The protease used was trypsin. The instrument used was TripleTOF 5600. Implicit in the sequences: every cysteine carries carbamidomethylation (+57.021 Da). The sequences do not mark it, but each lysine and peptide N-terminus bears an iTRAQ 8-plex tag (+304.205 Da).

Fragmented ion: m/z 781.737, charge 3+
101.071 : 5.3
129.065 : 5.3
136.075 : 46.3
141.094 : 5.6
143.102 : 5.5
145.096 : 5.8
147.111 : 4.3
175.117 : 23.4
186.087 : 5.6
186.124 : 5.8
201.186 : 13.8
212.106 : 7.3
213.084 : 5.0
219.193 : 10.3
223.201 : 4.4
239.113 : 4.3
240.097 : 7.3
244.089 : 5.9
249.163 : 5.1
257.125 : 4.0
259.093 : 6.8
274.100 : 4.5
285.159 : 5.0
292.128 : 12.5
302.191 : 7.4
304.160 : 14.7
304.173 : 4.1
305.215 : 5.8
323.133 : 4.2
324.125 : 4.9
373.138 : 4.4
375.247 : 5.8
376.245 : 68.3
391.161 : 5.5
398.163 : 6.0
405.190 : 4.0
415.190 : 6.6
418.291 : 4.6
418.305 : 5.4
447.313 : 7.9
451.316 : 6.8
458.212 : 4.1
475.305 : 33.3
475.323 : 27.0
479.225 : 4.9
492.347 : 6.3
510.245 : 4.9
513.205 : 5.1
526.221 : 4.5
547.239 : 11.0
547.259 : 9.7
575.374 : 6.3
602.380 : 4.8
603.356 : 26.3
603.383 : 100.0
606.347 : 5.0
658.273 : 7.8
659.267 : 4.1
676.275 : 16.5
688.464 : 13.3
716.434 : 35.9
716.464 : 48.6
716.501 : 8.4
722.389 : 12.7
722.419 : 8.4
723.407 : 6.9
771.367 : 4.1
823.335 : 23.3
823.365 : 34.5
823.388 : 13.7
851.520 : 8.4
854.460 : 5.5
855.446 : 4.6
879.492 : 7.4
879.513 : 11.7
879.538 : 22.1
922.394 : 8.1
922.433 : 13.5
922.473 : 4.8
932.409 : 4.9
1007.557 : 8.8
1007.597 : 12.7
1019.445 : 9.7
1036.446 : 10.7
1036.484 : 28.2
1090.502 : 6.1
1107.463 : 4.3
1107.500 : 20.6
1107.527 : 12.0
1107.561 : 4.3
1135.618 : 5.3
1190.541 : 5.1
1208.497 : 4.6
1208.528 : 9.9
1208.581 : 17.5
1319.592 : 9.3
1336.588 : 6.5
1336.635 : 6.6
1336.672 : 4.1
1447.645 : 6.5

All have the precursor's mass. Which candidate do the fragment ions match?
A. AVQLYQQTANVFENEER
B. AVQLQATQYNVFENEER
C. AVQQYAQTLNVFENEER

Answer: A

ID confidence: 99%
Labelled peaks: 101.071 is Q immonium | 136.075 is Y immonium | 175.117 is y1 | 186.087 is internal AN | 257.125 is internal QQ | 259.093 is internal EE | 285.159 is internal ANV | 292.128 is internal YQ | 304.160 is y2 | 305.215 is tag ion | 373.138 is internal ENE | 376.245 is b1 | 391.161 is internal FEN | 415.190 is y3-H2O | 475.323 is b2 | 547.239 is y4 | 575.374 is a3 | 603.383 is b3 | 658.273 is y5-H2O | 659.267 is y5-NH3 | 716.464 is b4 | 823.365 is y6 | 879.513 is b5 | 922.433 is y7 | 1007.597 is b6 | 1019.445 is y8-NH3 | 1036.484 is y8 | 1090.502 is y9-NH3 | 1107.500 is y9 | 1190.541 is y10-H2O | 1208.581 is y10 | 1319.592 is y11-NH3 | 1336.635 is y11 | 1447.645 is y12-NH3